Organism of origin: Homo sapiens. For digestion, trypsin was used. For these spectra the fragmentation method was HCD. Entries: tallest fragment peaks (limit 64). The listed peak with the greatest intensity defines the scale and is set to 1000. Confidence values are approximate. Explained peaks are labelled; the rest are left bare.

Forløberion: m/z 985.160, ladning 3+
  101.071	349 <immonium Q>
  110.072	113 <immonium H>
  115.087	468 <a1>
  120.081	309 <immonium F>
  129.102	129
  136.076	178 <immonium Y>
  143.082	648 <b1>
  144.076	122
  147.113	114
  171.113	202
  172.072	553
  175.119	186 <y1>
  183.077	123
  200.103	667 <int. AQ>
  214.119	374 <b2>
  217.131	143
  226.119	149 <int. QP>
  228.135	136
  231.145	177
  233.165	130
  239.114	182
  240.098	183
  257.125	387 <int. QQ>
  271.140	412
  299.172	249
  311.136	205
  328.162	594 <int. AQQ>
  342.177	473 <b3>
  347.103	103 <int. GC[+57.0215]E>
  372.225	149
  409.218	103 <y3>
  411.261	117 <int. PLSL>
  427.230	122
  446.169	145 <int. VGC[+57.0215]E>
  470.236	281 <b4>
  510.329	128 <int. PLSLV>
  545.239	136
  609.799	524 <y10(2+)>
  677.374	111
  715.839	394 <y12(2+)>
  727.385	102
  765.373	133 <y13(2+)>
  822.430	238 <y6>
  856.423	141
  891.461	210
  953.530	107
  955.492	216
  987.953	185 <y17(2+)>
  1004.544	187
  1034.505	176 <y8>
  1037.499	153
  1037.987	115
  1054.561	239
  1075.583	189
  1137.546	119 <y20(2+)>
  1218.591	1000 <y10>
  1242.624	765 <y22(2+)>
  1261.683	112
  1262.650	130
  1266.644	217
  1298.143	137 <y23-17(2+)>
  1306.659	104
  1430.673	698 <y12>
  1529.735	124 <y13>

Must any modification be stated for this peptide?
Modified: yes (carbamylation on the N-terminus and carbamidomethylation on C11).

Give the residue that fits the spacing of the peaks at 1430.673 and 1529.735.
Difference 99.062, in line with valine (V) (residue mass 99.068).

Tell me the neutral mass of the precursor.
In daltons, 2952.458, from (m/z − 1.00728) × 3.

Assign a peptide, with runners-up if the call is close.
- [+43.0058]-VAQQPLSLVGC[+57.0215]EVVPDPSPDHLYSFR | very high

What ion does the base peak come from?
The peak at m/z 1218.591 is the ion y10, which here means the last 10 residues (PSPDHLYSFR), charge 1+.

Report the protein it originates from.
Actin filament-associated protein 1-like 2 (AFAP1L2, Q8N4X5), residues 391 to 416.

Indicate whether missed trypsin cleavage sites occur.
There are none.

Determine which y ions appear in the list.
y1, y3, y6, y8, y10, y12, y13, y17, y20 and y22.